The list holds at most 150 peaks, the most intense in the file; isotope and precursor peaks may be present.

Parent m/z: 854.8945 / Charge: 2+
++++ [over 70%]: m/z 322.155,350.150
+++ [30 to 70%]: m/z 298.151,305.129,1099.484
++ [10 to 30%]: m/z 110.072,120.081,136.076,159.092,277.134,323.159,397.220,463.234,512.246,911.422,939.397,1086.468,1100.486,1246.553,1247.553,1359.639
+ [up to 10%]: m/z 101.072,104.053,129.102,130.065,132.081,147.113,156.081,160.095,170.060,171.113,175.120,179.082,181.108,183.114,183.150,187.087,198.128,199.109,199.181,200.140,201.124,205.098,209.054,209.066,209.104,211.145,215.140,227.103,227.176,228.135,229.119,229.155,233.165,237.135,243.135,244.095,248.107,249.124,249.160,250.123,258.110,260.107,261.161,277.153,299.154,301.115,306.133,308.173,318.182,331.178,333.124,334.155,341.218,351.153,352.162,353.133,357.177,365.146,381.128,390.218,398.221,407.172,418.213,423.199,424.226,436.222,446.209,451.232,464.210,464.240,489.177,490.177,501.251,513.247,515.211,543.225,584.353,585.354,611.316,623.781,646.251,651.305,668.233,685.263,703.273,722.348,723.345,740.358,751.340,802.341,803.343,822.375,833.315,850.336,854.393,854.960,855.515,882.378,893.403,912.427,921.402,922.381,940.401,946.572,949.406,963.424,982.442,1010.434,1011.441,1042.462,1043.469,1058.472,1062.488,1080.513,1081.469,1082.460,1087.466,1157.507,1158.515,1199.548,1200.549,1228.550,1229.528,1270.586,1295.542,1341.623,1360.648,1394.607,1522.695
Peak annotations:
y3 +HAA 298.151
y4 +V 397.220
y5 +D 512.246
y6 +V 611.316
y7 +E 740.358
y9 +GN 911.422
y10 +M 1042.462
y11 +G 1099.484
y12 +F 1246.553
y12^2 623.781
y13 +L 1359.639
y14 +Y 1522.695
b2 +WY 350.150
b3 +L 463.234
y7-H2O 722.348
y11-H2O 1081.469
y12-H2O 1228.550
y12-NH3 1229.528
y13-H2O 1341.623
b11-NH3 1295.542
b12-NH3 1394.607
a2 322.155
int HA-CO 181.108
int EV-CO 201.124
int FG 205.098
int HA 209.104
int EV 229.119
int LF-CO 233.165
int VH 237.135
int NE 244.095
int YL-CO 249.160
int LF 261.161
int YL 277.153
int GNE 301.115
int VHA 308.173
int LFG 318.182
int DVH 352.162
int DVHA 423.199
int YLF 424.226
int VDVH 451.232
M immonium 104.053
H immonium 110.072
F immonium 120.081
Y immonium 136.076
W immonium 159.092
W immonium M+1 160.095
y3 M+1 299.154
a2 M+1 323.159
b2 M+1 351.153
y4 M+1 398.221
b3 M+1 464.240
y5 M+1 513.247
y9 M+1 912.427
y10 M+1 1043.469
y11 M+1 1100.486
y12 M+1 1247.553
y13 M+1 1360.648
Call: WYLFGMGNEVDVHAA, 99%
Chemical formula: C79H109N19O22S
Calculated mass: 1707.7715 Da
Intensity explained: 65%
Bond coverage: 11 of 14
Order not fixed by the main ion series: G7-N8, H13-A15

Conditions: Sample origin: Homo sapiens. Sample details: material: stimulated saliva; extract: LysC and trypsin digest; method: nano-LC C18 reversed phase, Q Exactive HF, top12 DDA HCD. The fragments were produced by HCD.